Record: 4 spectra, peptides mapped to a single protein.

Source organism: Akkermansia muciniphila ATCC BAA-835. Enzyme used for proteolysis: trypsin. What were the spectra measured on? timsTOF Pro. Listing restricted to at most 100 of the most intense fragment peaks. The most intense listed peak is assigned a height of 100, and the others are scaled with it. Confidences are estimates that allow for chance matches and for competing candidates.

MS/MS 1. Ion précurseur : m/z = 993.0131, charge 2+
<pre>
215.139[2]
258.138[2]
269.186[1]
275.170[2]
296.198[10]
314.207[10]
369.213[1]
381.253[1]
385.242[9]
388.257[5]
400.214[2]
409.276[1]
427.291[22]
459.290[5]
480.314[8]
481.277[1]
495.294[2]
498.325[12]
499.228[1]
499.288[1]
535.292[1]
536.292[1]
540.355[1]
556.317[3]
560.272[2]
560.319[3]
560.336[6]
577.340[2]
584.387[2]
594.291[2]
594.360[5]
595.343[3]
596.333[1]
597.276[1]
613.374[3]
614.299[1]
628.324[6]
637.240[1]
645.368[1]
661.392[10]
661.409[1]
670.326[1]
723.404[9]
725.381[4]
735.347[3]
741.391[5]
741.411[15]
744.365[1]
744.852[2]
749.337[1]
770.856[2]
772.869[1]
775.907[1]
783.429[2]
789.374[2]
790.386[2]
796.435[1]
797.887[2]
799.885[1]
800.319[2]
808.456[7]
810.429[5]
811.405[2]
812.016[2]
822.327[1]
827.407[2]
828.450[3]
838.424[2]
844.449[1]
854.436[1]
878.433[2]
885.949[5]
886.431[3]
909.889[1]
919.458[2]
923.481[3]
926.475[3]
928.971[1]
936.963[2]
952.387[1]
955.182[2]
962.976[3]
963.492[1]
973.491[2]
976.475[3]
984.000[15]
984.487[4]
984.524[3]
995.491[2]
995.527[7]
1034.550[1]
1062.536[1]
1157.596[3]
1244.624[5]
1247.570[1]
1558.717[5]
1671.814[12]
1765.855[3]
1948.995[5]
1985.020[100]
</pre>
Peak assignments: 215.139 [b2] | 275.170 [y2] | 296.198 [b3-H2O] | 314.207 [b3] | 385.242 [int(TVIA)] | 388.257 [y3] | 409.276 [b4-H2O] | 427.291 [b4] | 459.290 [y4] | 480.314 [b5-H2O] | 498.325 [b5] | 560.336 [y5] | 594.360 [b6-H2O] | 595.343 [b6-NH3] | 614.299 [y11-NH3^2+] | 661.392 [y6] | 723.404 [b7-H2O] | 735.347 [y13-H2O^2+] | 741.411 [b7] | 744.365 [y13^2+] | 770.856 [y14-H2O^2+] | 808.456 [y7] | 810.429 [b8-H2O] | 811.405 [b8-NH3] | 827.407 [y15-H2O^2+] | 828.450 [b8] | 885.949 [y16^2+] | 923.481 [y8] | 973.491 [b9-H2O] | 984.000 [parent-H2O^2+] | 984.487 [parent-NH3^2+] | 1034.550 [a10] | 1062.536 [b10] | 1157.596 [y10] | 1244.624 [y11] | 1558.717 [y14] | 1671.814 [y15] | 1985.020 [parent]
Peptide call: LTVIANESYADFTTALQK
Probability: 99%
Other possibilities: n/a

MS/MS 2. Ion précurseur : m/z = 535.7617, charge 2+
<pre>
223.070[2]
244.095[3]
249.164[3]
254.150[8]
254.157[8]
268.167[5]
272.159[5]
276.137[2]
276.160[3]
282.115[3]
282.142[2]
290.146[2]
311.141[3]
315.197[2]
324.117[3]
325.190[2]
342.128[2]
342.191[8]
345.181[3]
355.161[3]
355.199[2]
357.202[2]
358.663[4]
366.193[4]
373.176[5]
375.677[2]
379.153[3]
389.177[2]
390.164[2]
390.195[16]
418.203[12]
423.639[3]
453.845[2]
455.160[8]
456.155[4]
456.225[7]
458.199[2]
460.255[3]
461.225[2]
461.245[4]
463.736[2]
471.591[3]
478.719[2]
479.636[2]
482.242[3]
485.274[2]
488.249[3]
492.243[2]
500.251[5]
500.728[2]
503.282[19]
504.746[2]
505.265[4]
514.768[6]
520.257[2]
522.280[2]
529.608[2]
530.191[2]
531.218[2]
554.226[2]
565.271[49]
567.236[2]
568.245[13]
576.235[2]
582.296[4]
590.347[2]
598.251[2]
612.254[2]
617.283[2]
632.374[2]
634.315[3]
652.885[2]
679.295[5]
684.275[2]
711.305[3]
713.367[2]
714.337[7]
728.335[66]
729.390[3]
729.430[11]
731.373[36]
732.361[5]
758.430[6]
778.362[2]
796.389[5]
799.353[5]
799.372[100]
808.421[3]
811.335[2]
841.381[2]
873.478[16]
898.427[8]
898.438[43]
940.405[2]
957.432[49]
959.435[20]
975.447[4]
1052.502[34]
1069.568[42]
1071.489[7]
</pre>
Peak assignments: 254.150 [b3-H2O] | 272.159 [b3] | 290.146 [y2] | 325.190 [b4-H2O] | 418.203 [y3] | 488.249 [b5-H2O] | 500.251 [y8^2+] | 554.226 [int(YFQD)] | 565.271 [y4] | 711.305 [y5-NH3] | 728.335 [y5] | 799.372 [y6] | 898.438 [y7]
Peptide call: ATVAYFQDR
Probability: 90%
Other possibilities: n/a

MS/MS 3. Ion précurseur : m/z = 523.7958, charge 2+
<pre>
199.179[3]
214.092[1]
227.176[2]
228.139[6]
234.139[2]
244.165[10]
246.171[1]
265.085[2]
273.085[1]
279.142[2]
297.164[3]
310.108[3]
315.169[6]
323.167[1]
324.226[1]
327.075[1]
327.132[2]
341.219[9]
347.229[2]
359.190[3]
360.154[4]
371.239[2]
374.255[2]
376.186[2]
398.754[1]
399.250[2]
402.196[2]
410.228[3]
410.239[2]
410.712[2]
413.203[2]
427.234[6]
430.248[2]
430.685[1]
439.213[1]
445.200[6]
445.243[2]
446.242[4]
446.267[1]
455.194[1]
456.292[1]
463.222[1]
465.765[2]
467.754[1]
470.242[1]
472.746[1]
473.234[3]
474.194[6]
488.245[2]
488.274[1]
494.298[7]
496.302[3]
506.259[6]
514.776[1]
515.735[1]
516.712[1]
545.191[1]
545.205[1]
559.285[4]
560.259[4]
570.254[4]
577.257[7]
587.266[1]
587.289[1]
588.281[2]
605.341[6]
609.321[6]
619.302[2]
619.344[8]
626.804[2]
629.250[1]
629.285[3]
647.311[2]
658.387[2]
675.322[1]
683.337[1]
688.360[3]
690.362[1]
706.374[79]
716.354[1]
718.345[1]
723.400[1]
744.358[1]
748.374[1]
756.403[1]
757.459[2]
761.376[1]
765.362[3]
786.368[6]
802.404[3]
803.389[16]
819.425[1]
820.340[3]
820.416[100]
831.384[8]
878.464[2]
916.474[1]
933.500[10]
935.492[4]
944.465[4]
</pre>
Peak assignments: 199.179 [a2] | 227.176 [b2] | 244.165 [y2] | 341.219 [b3] | 359.190 [y3] | 360.154 [int(FDP)] | 376.186 [int(IFD)] | 402.196 [y7-NH3^2+] | 410.239 [b4-H2O] | 410.712 [y7^2+] | 488.245 [y4-H2O] | 506.259 [y4] | 619.344 [y5] | 688.360 [y6-H2O] | 706.374 [y6] | 802.404 [y7-H2O] | 803.389 [y7-NH3] | 820.416 [y7] | 916.474 [y8-NH3] | 933.500 [y8]
Peptide call: LINSIFDPK
Probability: 99%
Other possibilities: n/a

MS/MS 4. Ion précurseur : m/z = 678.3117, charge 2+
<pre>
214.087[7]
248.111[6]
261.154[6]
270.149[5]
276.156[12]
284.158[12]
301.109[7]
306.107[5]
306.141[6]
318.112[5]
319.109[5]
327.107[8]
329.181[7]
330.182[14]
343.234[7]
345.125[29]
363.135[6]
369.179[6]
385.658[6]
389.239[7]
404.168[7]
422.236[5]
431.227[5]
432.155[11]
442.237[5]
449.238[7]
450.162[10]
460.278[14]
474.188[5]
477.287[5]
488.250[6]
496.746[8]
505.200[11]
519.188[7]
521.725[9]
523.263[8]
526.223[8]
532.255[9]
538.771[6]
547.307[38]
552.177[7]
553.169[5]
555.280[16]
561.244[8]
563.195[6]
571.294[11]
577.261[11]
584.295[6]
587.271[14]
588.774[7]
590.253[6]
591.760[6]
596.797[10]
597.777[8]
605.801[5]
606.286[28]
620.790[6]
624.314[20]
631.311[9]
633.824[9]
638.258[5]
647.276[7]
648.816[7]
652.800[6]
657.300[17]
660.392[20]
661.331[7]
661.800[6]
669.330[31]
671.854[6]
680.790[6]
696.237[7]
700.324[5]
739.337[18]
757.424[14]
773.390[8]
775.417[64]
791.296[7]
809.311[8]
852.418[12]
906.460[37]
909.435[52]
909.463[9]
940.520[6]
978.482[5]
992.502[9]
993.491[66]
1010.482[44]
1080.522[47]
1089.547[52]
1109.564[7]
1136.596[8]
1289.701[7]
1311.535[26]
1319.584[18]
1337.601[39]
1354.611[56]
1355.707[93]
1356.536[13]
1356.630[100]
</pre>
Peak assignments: 276.156 [y2] | 345.125 [b4-H2O] | 363.135 [b4] | 389.239 [y3] | 432.155 [b5-H2O] | 450.162 [b5] | 460.278 [y4] | 488.250 [y9-H2O^2+] | 532.255 [y10-NH3^2+] | 547.307 [y5] | 563.195 [b6-H2O] | 597.777 [y11-NH3^2+] | 606.286 [y11^2+] | 660.392 [y6] | 696.237 [b7] | 775.417 [y7] | 791.296 [b8-H2O] | 809.311 [b8] | 906.460 [y8] | 993.491 [y9] | 1080.522 [y10]
Peptide call: GSMSSMDLSAIEK
Probability: 99%
Other possibilities: n/a

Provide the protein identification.
Type III restriction protein res subunit (Amuc_1522, B2ULF6).

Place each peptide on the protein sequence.
LTVIANESYADFTTALQK (588-605), ATVAYFQDR (618-626), LINSIFDPK (691-699), GSMSSMDLSAIEK (960-972).

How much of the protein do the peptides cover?
49 of 1008 residues, which is 5%.